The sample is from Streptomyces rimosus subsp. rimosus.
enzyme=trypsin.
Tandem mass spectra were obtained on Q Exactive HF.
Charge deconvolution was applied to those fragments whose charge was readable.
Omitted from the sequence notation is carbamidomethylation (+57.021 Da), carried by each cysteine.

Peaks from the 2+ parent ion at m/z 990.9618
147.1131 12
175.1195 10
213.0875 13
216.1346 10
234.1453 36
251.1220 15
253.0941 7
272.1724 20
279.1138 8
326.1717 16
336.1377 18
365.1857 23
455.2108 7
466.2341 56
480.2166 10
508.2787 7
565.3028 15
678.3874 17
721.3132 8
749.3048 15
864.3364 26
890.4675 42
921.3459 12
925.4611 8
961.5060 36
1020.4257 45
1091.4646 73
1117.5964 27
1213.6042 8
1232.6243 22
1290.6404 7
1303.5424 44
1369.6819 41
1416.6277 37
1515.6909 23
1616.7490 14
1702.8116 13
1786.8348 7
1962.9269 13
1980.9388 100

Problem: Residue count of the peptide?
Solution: A total of 18 residues.

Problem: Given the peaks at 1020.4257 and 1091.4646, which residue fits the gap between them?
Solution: For a gap of 71.0389, the match is alanine (A), with residue mass 71.0371.

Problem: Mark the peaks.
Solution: 147.1131 = y1+, 213.0875 = internal-PD, 216.1346 = y2-H2O+, 234.1453 = y2+, 251.1220 = a2+, 253.0941 = internal-HD, 279.1138 = b2+, 326.1717 = internal-PDL, 336.1377 = b3+, 365.1857 = y3+, 466.2341 = y4+, 565.3028 = y5+, 678.3874 = y6+, 721.3132 = a6+, 749.3048 = b6+, 864.3364 = b7+, 890.4675 = y8+, 961.5060 = y9+, 1020.4257 = b9+, 1091.4646 = b10+, 1117.5964 = y11+, 1232.6243 = y12+, 1303.5424 = b12+, 1369.6819 = y13+, 1416.6277 = b13+, 1515.6909 = b14+, 1616.7490 = b15+, 1702.8116 = y16+

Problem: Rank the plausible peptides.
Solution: MFGFEHDGVAPDLVTMSK
Certainty: 0.99
Other possibilities: none close

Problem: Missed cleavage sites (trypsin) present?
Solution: None present.

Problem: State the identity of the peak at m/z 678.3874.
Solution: m/z 678.3874 represents y6+, namely the last 6 residues (LVTMSK), charge 1+.

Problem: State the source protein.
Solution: L-Lysine-8-amino-7-oxononanoate aminotransferase (bioK, A0ABY3ZE00), residues 276 to 293.